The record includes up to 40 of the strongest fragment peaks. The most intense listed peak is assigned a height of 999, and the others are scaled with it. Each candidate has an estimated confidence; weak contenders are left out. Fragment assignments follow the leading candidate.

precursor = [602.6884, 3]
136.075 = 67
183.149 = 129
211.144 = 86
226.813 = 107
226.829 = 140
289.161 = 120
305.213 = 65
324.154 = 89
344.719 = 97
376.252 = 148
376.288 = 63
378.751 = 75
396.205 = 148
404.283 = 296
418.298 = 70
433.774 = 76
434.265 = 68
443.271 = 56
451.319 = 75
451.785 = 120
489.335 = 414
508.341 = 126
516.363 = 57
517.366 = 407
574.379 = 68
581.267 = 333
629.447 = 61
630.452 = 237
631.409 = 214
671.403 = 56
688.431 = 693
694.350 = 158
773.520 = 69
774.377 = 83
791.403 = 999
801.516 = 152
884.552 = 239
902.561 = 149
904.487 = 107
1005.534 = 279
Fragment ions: y2 +NR at 289.161, y4 +YE at 581.267, y5 +I at 694.350, y6 +P at 791.403, y6++ at 396.205, y7 +L at 904.487, y8 +T at 1005.534, b1 +(tmtpro)-V at 404.283, b2 +L at 517.366, b3 +N at 631.409, b4 +G at 688.431, b5 +I at 801.516, b6 +T at 902.561, y6-NH3 at 774.377, b4-NH3 at 671.403, b6-H2O at 884.552, a1 at 376.288, a5 at 773.520, internal LP-CO at 183.149, internal LP at 211.144, imm(Y) at 136.075, whole tag at 305.213
Match: (tmtpro)-VLNGITLPIYENR (confidence 99%)
Modifications: a TMTpro tag on the N-terminus; Elemental formula: C76[13C]7H137N19[15N]2O23; Monoisotopic mass: 1805.0372 Da; Matched intensity: 70%; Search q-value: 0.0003

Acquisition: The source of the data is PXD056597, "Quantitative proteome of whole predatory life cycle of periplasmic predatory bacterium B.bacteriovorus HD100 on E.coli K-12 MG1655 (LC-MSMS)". Species of origin: Bdellovibrio bacteriovorus HD100. Sample details: strain: HD100 and K-12 MG1655; material: cell pellet; genotype: wild type; medium: Ca/HEPES buffer. Proteins were cut into peptides with trypsin. Run on Orbitrap Fusion Lumos.